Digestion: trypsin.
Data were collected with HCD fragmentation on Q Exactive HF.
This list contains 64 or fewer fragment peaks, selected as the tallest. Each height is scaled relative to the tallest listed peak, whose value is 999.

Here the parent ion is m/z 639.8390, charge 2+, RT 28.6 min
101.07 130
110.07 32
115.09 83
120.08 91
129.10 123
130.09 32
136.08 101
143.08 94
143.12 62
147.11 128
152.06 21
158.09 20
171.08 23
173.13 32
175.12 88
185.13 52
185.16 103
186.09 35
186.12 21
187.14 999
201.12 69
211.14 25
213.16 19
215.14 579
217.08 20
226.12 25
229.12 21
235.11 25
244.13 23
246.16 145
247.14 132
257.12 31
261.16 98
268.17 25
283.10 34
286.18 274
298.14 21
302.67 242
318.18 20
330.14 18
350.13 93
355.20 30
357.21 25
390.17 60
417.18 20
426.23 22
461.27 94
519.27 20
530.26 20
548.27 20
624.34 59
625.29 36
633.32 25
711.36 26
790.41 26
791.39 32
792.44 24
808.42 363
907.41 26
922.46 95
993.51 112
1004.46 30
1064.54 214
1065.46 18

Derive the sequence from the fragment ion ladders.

The precursor appears at m/z 639.8390 with charge 2+; its neutral mass is 1277.663 Da.

y series from the C-terminal end, starting value H2O + H+ (19.018):
y1 147.11: +128.09 = K
y2 261.16: +114.05 = N
y4 461.27: +200.11 = a gap that may be L/I + S, or T + V (this step gives no order)
y5 624.34: +163.07 = Y
y6 711.36: +87.02 = S
y7 808.42: +97.06 = P
y8 922.46: +114.04 = N
y9 993.51: +71.05 = A
y10 1064.54: +71.03 = A
Gap from the last y ion to MH+: 214.13 = a gap that may be L/I + T (this step gives no order)

For the b series, read from the N-terminus and start from a proton (1.007):
b2 215.14: +214.13 = a gap that may be L/I + T (this step gives no order)
b3 286.18: +71.04 = A
b4 357.21: +71.03 = A

That gives {214.13}AANPSY{200.11}NK; these steps do not settle the rest.

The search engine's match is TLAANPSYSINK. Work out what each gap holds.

214.13 = TL (calculated 214.132)
200.11 = SI (calculated 200.116)
Peptide mass: 1277.662 Da (calculated).

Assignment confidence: 0.99
Fragment matches: 115.09: int AA-CO; 129.10: y1-H2O; 130.09: y1-NH3; 136.08: immonium Y; 143.08: int AA; 147.11: y1; 158.09: int AN-CO; 173.13: int SI-CO; 185.13: int LA; 186.09: int AN; 187.14: a2; 201.12: int SI; 215.14: b2; 244.13: y2-NH3; 257.12: int AAN; 261.16: y2; 268.17: b3-H2O; 286.18: b3; 357.21: b4; 461.27: y4; 548.27: int PSYSI; 624.34: y5; 711.36: y6; 790.41: y7-H2O; 791.39: y7-NH3; 808.42: y7; 922.46: y8; 993.51: y9; 1064.54: y10